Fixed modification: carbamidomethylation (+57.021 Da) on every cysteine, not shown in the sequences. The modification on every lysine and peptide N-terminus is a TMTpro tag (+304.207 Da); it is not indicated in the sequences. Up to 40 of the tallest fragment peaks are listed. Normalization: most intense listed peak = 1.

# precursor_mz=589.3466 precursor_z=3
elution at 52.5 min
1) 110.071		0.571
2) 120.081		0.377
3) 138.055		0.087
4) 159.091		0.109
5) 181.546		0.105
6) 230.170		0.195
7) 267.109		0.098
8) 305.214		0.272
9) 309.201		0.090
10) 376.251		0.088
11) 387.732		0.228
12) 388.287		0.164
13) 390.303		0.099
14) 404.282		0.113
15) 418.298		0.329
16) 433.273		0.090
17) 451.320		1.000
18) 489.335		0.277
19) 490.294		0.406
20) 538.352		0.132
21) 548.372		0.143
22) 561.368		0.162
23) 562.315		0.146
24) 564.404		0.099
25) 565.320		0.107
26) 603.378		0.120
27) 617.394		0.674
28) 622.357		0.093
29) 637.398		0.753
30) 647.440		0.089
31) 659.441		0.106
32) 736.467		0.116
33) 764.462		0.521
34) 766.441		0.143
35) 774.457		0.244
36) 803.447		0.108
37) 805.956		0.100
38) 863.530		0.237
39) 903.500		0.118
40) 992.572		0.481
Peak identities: 451.320 = y1 | 637.398 = y2 | 774.457 = y3 | 387.732 = y3(2+) | 903.500 = y4 | 418.298 = b1 | 489.335 = b2 | 617.394 = b3 | 764.462 = b4 | 863.530 = b5 | 992.572 = b6 | 565.320 = b7(2+) | 390.303 = a1 | 736.467 = a4 | 267.109 = internal-EH | 110.071 = imm. H | 120.081 = imm. F | 159.091 = imm. W | 305.214 = intact tag
Ranking: {"LAQFVEHWK": 0.99}
PTMs: only the fixed ones
Molecular formula: C72[13C]14H130N16[15N]4O19
Precursor error: +0.4 ppm
Intensity explained: 70%
Source protein: Spectrin alpha chain, non-erythrocytic 1 (Sptan1, P16546)
Residues: 1845-1853
Order not fixed by the main ion series: none

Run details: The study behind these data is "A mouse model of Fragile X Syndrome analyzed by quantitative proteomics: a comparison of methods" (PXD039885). The sample analysed here came from Mus musculus. Sample details: material: cerebellum; tmt mix: wild type and Fmr1 knockout. Peptides were produced with trypsin as the protease. Fragmentation: HCD; instrument: Orbitrap Eclipse.